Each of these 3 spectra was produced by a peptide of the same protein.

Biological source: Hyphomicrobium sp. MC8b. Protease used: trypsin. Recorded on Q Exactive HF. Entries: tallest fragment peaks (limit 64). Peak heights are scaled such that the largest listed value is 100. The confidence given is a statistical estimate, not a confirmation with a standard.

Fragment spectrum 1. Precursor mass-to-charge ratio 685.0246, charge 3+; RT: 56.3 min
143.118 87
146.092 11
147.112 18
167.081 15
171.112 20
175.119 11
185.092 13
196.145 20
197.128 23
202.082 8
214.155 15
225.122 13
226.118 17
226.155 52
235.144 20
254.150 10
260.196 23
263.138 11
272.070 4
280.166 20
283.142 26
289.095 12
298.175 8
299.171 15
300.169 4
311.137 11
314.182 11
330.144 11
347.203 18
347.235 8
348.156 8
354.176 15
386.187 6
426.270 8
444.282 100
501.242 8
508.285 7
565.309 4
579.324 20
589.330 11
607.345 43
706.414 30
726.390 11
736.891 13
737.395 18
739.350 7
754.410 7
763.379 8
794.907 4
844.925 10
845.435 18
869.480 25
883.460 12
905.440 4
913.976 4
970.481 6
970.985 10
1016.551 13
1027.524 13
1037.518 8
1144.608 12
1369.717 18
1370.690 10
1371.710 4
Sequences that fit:
#1 GLQC[+57.0215]PKPQGAFYVYPSIK 0.99
Fragment ions:
mz,ion
143.118,a2
147.112,y1
167.081,int(PS-H2O)
171.112,b2
185.092,int(PS)
226.118,int(PQ)
226.155,int(PK)
235.144,int(YV-CO)
260.196,y2
263.138,int(YV)
280.166,int(PSI-H2O)
283.142,int(PQG)
289.095,int(QC[+57.0215])
298.175,int(PSI)
299.171,b3
311.137,int(FY)
330.144,int(YPS-H2O)
348.156,int(YPS)
354.176,int(PQGA)
386.187,int(C[+57.0215]PK)
426.270,y4-H2O
444.282,y4
501.242,int(PQGAF)
508.285,int(PKPQG)
579.324,int(PKPQGA)
589.330,y5-H2O
607.345,y5
706.414,y6
844.925,b15-H2O++
845.435,b15-H2O++ iso1
869.480,y7
1016.551,y8
1037.518,b10
1144.608,y10
1369.717,y12

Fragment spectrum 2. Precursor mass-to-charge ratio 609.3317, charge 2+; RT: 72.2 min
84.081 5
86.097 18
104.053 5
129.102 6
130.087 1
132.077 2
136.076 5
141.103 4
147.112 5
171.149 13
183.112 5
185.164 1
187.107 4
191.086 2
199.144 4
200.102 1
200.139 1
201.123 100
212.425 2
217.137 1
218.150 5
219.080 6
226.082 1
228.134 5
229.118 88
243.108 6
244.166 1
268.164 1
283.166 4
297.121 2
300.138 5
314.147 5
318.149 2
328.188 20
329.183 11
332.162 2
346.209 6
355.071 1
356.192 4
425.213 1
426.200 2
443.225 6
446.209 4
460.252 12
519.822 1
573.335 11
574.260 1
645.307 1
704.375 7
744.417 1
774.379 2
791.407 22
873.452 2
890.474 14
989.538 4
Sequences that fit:
#1 DLVVSMLNQAK 0.99
Fragment ions:
mz,ion
84.081,immonium K-NH3
86.097,immonium L/I
104.053,immonium M
129.102,y1-H2O
130.087,y1-NH3
147.112,y1
171.149,int(VV-CO)
187.107,int(VS)
191.086,int(SM-CO)
199.144,int(VV)
200.102,int(QA)
200.139,y2-H2O
201.123,a2
218.150,y2
219.080,int(SM)
228.134,int(LN)
229.118,b2
243.108,int(NQ)
300.138,int(VSM-H2O)
314.147,int(NQA)
318.149,int(VSM)
328.188,b3
329.183,y3-NH3
332.162,int(SML)
346.209,y3
356.192,int(LNQ)
443.225,y4-NH3
446.209,int(SMLN)
460.252,y4
573.335,y5
704.375,y6
774.379,y7-NH3
791.407,y7
873.452,y8-NH3
890.474,y8
989.538,y9

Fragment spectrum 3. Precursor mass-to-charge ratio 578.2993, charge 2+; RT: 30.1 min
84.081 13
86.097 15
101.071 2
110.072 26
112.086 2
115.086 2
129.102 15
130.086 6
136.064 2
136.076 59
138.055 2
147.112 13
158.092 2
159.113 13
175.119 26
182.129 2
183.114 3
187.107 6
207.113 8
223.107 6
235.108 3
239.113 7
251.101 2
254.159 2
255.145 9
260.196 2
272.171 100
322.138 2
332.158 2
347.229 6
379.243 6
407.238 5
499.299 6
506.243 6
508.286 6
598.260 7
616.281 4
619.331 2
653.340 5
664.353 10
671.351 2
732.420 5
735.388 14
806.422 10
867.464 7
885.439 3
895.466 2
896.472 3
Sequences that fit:
#1 VSYAASTESLK 0.99
Fragment ions:
mz,ion
84.081,immonium K-NH3
86.097,immonium L/I
129.102,y1-H2O
130.086,y1-NH3
136.076,immonium Y
147.112,y1
159.113,a2
187.107,b2
260.196,y2
322.138,int(SYA)
332.158,b3-H2O
347.229,y3
664.353,y6
735.388,y7
806.422,y8

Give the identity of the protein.
aspartate transaminase (SAMN04488557_0821, A0A1I7MZB9, Hyphomicrobium facile).

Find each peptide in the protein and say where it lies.
DLVVSMLNQAK (303-313), GLQCPKPQGAFYVYPSIK (314-331), VSYAASTESLK (376-386).

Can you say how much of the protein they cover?
Residue count: 40 covered of 400 total (10%).